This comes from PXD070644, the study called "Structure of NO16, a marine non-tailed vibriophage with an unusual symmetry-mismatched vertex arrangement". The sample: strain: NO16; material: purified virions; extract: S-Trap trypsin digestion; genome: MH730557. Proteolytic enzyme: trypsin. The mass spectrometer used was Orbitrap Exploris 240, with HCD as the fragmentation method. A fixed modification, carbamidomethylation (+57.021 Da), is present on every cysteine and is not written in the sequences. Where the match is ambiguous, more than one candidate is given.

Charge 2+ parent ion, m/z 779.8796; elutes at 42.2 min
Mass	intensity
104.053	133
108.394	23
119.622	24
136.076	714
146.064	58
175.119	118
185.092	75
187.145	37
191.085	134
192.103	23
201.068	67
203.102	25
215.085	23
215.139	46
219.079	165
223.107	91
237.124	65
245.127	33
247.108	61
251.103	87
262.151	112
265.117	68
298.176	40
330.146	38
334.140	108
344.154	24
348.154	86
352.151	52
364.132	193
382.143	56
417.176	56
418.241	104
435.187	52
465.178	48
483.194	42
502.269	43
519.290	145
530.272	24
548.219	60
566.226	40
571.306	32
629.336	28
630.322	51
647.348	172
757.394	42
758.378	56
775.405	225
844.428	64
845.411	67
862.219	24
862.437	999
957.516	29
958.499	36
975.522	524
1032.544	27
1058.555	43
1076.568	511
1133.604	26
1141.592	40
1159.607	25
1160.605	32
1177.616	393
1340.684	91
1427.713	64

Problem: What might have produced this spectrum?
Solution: MSYTTLSQQTGVSR
Reliability: confident
Alternatives: none

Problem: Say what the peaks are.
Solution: [(862.44, "y8"), (136.08, "immonium Y"), (975.52, "y9"), (1076.57, "y10"), (1177.62, "y11"), (775.41, "y7"), (364.13, "b3-H2O"), (647.35, "y6"), (219.08, "b2"), (519.29, "y5"), (191.09, "a2"), (104.05, "immonium M"), (175.12, "y1"), (262.15, "y2"), (334.14, "internal SYT-H2O"), (418.24, "y4"), (1340.68, "y12"), (223.11, "internal SY-CO"), (251.10, "internal SY"), (185.09, "internal TT-H2O"), (265.12, "internal YT"), (845.41, "y8-NH3"), (201.07, "b2-H2O"), (237.12, "internal YT-CO"), (1427.71, "y13"), (844.43, "y8-H2O"), (247.11, "internal YT-H2O"), (382.14, "b3"), (758.38, "y7-NH3"), (352.15, "internal SYT"), (630.32, "y6-NH3"), (465.18, "b4-H2O"), (215.14, "internal TL"), (1058.56, "y10-H2O"), (483.19, "b4"), (757.39, "y7-H2O"), (566.23, "b5-H2O"), (187.15, "internal TL-CO"), (958.50, "y9-NH3"), (245.13, "y2-NH3"), (1160.61, "y11-H2O iso1"), (957.52, "y9-H2O"), (629.34, "y6-H2O"), (203.10, "internal TT"), (1159.61, "y11-H2O"), (344.15, "internal SQQ"), (530.27, "y10-NH3++")]